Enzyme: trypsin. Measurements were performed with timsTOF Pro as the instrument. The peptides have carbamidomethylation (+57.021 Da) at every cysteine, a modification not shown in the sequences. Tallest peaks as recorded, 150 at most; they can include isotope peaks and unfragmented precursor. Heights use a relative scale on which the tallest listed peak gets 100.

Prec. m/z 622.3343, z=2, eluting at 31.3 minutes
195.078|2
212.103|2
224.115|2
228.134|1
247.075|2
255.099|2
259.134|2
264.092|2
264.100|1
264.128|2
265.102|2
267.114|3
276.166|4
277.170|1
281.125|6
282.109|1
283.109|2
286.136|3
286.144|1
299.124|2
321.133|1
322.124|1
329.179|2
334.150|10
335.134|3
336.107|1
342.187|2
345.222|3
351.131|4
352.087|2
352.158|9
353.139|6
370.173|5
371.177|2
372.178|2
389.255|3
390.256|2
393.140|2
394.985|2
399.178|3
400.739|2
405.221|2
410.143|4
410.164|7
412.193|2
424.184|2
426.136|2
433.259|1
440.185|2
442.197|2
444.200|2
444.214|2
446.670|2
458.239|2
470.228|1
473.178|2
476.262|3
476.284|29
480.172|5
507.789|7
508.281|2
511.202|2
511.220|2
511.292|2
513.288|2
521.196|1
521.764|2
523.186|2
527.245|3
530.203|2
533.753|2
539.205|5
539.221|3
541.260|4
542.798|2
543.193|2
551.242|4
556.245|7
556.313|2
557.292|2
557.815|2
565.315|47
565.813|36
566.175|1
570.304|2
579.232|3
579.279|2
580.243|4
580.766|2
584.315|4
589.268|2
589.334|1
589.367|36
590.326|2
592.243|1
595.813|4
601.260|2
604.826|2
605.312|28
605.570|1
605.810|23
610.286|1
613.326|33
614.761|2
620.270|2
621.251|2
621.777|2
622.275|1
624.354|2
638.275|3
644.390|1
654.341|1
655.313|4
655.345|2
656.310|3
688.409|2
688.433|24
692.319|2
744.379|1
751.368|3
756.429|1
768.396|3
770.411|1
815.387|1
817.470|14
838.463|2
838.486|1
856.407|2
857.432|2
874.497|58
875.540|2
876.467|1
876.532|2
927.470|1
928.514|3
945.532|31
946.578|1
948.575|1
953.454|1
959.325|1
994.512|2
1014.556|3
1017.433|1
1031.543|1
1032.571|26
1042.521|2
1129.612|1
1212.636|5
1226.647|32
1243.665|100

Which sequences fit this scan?
NPSAGEVISLTR [99%]

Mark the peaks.
| m/z | ion |
|---|---|
| 276.17 | y2+ +TR |
| 389.26 | y3+ +L |
| 476.28 | y4+ +S |
| 589.37 | y5+ +I |
| 688.43 | y6+ +V |
| 817.47 | y7+ +E |
| 874.50 | y8+ +G |
| 945.53 | y9+ +A |
| 1032.57 | y10+ +S |
| 1129.61 | y11+ +P |
| 565.32 | y11++ |
| 212.10 | b2+ +NP |
| 370.17 | b4+ +SA |
| 556.25 | b6+ +GE |
| 655.31 | b7+ +V |
| 768.40 | b8+ +I |
| 928.51 | y9-NH3+ |
| 1014.56 | y10-H2O+ |
| 507.79 | y10-H2O++ |
| 508.28 | y10-NH3++ |
| 556.31 | y11-H2O++ |
| 195.08 | b2-NH3+ |
| 281.13 | b3-H2O+ |
| 282.11 | b3-NH3+ |
| 352.16 | b4-H2O+ |
| 353.14 | b4-NH3+ |
| 410.16 | b5-NH3+ |
| 539.21 | b6-NH3+ |
| 638.28 | b7-NH3+ |
| 751.37 | b8-NH3+ |
| 613.33 | parent-H2O++ |
| 1243.67 | parent+ |
| 541.26 | internal-PSAGEV |
| 277.17 | y2+ isotope |
| 371.18 | b4+ isotope |
| 390.26 | y3+ isotope |
| 565.81 | y11++ isotope |
| 656.31 | b7+ isotope |

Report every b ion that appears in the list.
b2, b4, b6, b7 and b8.

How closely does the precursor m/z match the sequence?
m/z (calc) = 622.3357; error = -2.2 ppm.

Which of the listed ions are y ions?
y2, y3, y4, y5, y6, y7, y8, y9, y10 and y11.

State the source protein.
Peptidase, M16 family (CCNA_03699, A0A0H3CC94), residues 816 to 827.